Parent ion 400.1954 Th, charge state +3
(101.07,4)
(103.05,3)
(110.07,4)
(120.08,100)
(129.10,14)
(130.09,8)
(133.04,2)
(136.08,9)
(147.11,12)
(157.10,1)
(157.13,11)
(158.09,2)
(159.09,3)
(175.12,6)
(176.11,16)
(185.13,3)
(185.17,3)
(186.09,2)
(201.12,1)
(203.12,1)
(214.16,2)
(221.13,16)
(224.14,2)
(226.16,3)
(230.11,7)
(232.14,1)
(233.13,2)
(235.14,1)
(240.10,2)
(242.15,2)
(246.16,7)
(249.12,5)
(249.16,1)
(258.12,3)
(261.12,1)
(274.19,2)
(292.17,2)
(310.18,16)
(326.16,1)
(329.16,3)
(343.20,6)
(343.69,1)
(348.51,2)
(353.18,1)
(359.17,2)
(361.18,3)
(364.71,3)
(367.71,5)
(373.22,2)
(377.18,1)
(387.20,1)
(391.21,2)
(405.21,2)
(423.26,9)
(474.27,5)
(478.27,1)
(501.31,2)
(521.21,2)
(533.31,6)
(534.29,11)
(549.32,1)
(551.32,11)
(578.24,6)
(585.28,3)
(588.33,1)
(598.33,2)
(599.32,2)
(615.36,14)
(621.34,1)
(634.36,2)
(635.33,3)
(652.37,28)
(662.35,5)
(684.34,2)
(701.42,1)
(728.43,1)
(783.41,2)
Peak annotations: 120.08 (F immonium), 310.18 (b3-NH3+), 246.16 (y2+), 175.12 (y1+), 578.24 (y5+), 474.27 (b4+), 361.18 (y3+), 226.16 (b2+), 521.21 (y4+), 133.04 (C(cam) immonium), 158.09 (y1-NH3+), 621.34 (b5+)
Candidate: KPTFFGC[Carbamidomethyl]DAR
Est. probability: 99%
Other contenders: none in contention
Modifications: carbamidomethylation on C7 | Elemental formula: C53H79N15O15S | Theoretical neutral mass: 1197.5601 Da | Matched intensity: 35% | Cleavages seen: 7 of 9 | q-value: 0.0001 | Order not shown by the fragments: K1-P2, T3-F4

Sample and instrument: Cleaved with trypsin. These are HCD spectra.